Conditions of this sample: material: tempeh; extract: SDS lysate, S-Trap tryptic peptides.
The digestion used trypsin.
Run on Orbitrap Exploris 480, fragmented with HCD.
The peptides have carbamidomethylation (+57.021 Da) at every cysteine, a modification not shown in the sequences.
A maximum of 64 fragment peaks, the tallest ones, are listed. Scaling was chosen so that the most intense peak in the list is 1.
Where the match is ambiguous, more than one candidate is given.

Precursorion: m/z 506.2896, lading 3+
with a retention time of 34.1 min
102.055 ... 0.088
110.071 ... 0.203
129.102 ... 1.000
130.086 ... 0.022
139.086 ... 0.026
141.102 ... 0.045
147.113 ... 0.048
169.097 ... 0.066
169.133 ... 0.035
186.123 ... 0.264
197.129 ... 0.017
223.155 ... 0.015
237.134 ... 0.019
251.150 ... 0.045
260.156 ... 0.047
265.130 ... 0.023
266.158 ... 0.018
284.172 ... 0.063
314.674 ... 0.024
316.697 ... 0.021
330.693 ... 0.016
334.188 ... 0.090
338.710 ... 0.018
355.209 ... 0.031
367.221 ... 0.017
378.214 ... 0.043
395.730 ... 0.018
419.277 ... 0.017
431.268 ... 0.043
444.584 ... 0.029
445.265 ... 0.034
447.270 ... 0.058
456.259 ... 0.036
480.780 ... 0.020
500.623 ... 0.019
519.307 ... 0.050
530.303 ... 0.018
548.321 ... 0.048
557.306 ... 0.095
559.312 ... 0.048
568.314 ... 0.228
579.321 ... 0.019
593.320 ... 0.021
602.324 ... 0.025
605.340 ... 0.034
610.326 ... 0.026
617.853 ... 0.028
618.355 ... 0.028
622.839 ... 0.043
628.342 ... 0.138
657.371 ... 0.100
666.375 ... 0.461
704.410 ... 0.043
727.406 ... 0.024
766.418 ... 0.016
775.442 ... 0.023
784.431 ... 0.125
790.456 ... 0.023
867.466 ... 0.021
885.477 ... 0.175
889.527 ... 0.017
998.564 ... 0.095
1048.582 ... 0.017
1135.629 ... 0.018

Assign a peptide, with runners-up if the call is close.
#1 GKPVHLTGVATTAHK, probability 99%

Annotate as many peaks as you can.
{"imm(H)": 110.071, "y1-H2O": 129.102, "y1-NH3": 130.086, "y1": 147.113, "b2-NH3": 169.097, "int. PV-CO": 169.133, "b2": 186.123, "int. PV": 197.129, "int. VH": 237.134, "b5-H2O(2+)": 251.150, "b5(2+)": 260.156, "y2": 284.172, "y6(2+)": 314.674, "b6(2+)": 316.697, "int. PVH": 334.188, "y3": 355.209, "b7(2+)": 367.221, "b8(2+)": 395.730, "y13(3+)": 444.584, "b9(2+)": 445.265, "int. PVHL": 447.270, "y4": 456.259, "b10(2+)": 480.780, "b5": 519.307, "int. PVHLT": 548.321, "y5": 557.306, "y11-H2O(2+)": 559.312, "y11(2+)": 568.314, "int. PVHLTG": 605.340, "y6-H2O": 610.326, "y12(2+)": 617.853, "y12(2+) M+1": 618.355, "y6": 628.342, "y13-H2O(2+)": 657.371, "y13(2+)": 666.375, "y7": 727.406, "y8-H2O": 766.418, "y8": 784.431, "b8": 790.456, "y9-H2O": 867.466, "y9": 885.477, "b9": 889.527, "y10": 998.564, "y11": 1135.629}